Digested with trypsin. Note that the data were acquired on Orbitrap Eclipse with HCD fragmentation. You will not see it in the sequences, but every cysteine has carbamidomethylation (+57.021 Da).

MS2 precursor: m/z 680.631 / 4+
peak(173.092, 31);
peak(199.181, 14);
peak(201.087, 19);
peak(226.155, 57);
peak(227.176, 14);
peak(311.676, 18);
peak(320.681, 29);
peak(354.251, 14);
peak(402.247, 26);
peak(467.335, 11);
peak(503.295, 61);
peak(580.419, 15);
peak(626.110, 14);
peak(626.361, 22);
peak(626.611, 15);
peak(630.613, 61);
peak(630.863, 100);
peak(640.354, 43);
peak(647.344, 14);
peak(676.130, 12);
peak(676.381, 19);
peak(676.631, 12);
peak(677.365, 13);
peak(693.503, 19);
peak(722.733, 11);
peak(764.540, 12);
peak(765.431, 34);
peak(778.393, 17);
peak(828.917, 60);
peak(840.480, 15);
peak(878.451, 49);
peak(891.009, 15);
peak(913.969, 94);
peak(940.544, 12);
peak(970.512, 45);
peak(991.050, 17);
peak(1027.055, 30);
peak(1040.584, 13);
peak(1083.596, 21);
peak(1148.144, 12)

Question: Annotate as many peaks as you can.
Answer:
402.25 → y4
503.30 → y5 +T
640.35 → y6 +H
320.68 → y6++
677.37 → y13++
778.39 → y15++ +SD
828.92 → y16++ +T
878.45 → y17++ +V
913.97 → y18++ +A
970.51 → y19++ +I
647.34 → y19+++
1027.06 → y20++ +L
1083.60 → y21++ +L
722.73 → y21+++
765.43 → y22+++ +K
840.48 → y24+++ +PK
630.61 → y24++++
201.09 → b2 +AE
991.05 → b19++
1040.58 → b20++ +V
311.68 → y6-H2O++
173.09 → a2
676.13 → precursor-H2O++++
676.38 → precursor-NH3++++
199.18 → internal LL-CO
226.16 → internal PK
227.18 → internal LL
354.25 → internal PKK
467.34 → internal PKKL
580.42 → internal PKKLL
693.50 → internal PKKLLI
630.86 → y24++++ isotope
676.63 → precursor-NH3++++ isotope

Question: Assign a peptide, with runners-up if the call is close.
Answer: {"AEPKKLLIAVTSDRGLCGAVHTGVAR": "99%"}